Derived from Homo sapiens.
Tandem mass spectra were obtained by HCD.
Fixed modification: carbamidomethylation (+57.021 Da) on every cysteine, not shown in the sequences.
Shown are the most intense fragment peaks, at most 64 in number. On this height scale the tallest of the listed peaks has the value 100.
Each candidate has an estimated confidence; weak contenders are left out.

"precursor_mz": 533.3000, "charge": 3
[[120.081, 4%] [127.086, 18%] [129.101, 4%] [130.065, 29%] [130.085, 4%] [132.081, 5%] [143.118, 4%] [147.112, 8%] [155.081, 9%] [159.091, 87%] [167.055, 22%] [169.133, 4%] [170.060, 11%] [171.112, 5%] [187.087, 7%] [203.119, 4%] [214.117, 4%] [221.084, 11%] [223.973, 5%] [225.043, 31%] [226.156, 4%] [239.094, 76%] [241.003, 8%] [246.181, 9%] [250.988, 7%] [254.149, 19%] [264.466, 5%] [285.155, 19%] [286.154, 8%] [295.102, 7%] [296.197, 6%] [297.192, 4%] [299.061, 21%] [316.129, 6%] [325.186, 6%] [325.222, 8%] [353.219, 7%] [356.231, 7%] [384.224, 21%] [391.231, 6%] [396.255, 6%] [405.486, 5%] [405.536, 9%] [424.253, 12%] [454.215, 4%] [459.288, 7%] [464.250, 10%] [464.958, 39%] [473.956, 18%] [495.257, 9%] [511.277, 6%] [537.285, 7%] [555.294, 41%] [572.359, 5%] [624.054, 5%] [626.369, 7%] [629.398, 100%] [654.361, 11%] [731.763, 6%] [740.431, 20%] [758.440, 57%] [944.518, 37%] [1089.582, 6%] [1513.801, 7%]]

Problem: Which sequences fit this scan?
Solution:
1. GPVVAMVWEGLNVVK: 90%

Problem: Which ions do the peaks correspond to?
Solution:
127.086: a2
129.101: y1-H2O
130.085: y1-NH3
143.118: int VA-CO
147.112: y1
155.081: b2
159.091: imm W
171.112: int VA
214.117: int NV
226.156: a3
246.181: y2
254.149: b3
285.155: int GLN
286.154: int VW
296.197: int PVV
316.129: int WE
325.222: a4
353.219: b4
384.224: int GLNV
424.253: b5
459.288: y4
464.250: y8-NH3++
537.285: b6-H2O
555.294: b6
626.369: a7
629.398: y6
654.361: b7
740.431: y7-H2O
758.440: y7
944.518: y8

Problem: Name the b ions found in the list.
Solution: b2, b3, b4, b5, b6 and b7.

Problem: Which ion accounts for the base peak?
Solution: The peak at m/z 629.398 is assigned to y6, which represents the last 6 residues (GLNVVK), charge 1+.

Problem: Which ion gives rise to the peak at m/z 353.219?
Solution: The peak at m/z 353.219 is b4: the first 4 residues (GPVV), charge 1+.